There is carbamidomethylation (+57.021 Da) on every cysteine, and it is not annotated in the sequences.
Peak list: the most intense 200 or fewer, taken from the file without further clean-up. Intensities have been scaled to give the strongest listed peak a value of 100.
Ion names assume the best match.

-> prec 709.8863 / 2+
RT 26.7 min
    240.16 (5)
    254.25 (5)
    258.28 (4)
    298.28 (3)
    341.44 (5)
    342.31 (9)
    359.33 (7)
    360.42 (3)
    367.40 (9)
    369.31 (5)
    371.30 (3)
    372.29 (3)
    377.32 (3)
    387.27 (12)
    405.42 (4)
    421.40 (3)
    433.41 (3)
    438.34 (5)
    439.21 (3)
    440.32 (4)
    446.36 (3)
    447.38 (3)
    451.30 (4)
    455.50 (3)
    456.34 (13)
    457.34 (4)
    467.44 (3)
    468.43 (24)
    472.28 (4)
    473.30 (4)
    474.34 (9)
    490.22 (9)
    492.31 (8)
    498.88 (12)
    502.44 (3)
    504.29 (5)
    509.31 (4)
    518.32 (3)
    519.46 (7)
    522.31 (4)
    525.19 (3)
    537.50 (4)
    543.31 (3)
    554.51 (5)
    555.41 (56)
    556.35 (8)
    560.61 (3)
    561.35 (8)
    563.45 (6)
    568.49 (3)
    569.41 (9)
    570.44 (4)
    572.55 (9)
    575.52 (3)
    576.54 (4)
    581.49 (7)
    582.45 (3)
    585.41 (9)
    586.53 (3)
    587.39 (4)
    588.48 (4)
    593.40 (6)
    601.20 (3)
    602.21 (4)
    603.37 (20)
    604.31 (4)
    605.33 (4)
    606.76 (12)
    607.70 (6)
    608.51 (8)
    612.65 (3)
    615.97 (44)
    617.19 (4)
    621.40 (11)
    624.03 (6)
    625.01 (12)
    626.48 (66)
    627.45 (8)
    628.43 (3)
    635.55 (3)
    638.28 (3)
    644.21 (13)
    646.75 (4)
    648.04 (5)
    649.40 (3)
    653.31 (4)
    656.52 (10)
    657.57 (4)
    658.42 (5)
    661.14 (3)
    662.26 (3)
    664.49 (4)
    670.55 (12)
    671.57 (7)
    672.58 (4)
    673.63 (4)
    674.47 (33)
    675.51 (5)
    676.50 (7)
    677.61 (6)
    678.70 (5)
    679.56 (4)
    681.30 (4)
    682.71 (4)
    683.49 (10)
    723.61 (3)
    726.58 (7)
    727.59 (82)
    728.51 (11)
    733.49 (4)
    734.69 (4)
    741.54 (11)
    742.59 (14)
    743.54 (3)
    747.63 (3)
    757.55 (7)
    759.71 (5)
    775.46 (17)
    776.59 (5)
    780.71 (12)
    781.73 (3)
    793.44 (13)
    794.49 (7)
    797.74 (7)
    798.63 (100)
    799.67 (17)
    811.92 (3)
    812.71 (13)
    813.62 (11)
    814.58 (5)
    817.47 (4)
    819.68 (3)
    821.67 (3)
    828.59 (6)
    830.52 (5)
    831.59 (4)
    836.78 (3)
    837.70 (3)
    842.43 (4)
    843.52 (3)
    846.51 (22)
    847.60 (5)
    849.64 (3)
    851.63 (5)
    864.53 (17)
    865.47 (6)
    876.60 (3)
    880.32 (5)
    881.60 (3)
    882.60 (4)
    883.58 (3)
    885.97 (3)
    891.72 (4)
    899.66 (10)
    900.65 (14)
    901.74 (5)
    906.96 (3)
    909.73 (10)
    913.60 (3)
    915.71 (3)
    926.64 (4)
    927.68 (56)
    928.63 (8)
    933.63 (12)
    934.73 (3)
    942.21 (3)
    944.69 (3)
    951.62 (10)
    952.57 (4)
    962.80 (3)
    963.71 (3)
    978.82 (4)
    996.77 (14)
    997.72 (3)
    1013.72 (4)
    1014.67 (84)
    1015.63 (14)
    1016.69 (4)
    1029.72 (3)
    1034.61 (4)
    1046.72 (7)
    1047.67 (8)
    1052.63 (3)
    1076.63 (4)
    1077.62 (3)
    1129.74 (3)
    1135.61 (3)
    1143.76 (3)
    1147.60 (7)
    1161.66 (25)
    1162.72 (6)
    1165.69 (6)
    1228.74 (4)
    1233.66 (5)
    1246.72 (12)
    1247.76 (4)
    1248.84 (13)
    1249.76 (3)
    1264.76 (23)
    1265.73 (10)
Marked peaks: 254.25 y2+, 258.28 b3+, 367.40 y3+, 377.32 a4+, 387.27 b4-H2O+, 405.42 b4+, 468.43 y4+, 474.34 b5-H2O+, 492.31 b5+, 537.50 y5-H2O+, 555.41 y5+, 556.35 y5+ 13C, 593.40 a6+, 603.37 b6-H2O+, 604.31 b6-H2O+ 13C, 608.51 y6-H2O+, 615.97 y12-H2O++, 621.40 b6+, 625.01 y12++, 626.48 y6+, 627.45 y6+ 13C, 674.47 b7-H2O+, 675.51 b7-H2O+ 13C, 727.59 y7+, 728.51 y7+ 13C, 775.46 b8-H2O+, 776.59 b8-H2O+ 13C, 793.44 b8+, 794.49 b8+ 13C, 798.63 y8+, 799.67 y8+ 13C, 846.51 b9-H2O+, 847.60 b9-H2O+ 13C, 864.53 b9+, 865.47 b9+ 13C, 927.68 y9+, 928.63 y9+ 13C, 933.63 b10-H2O+, 934.73 b10-H2O+ 13C, 951.62 b10+, 952.57 b10+ 13C, 1014.67 y10+, 1015.63 y10+ 13C, 1034.61 b11-H2O+, 1052.63 b11+, 1143.76 y11-H2O+, 1161.66 y11+, 1162.72 y11+ 13C, 1165.69 b12+, 1246.72 b13-H2O+, 1247.76 b13-H2O+ 13C, 1248.84 y12+, 1249.76 y12+ 13C, 1264.76 b13+, 1265.73 b13+ 13C
Rank 1: GLSFSEATASTLVK[+8.0142], 0.99
Mods: a heavy SILAC label on K14; Monoisotopic mass: 1417.7544 Da; Error: +2.6 ppm; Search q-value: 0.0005

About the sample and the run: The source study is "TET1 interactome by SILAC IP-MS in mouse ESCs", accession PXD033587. The sample was obtained from Mus musculus. The sample: material: embryonic stem cells; silac mix: empty vector IP (light) vs Tet1 FLAG IP (heavy). Peptides were produced with trypsin as the protease. Fragmentation was carried out by CID, with LTQ Orbitrap Velos as the instrument. Expect fragment mass errors of up to 0.5 m/z.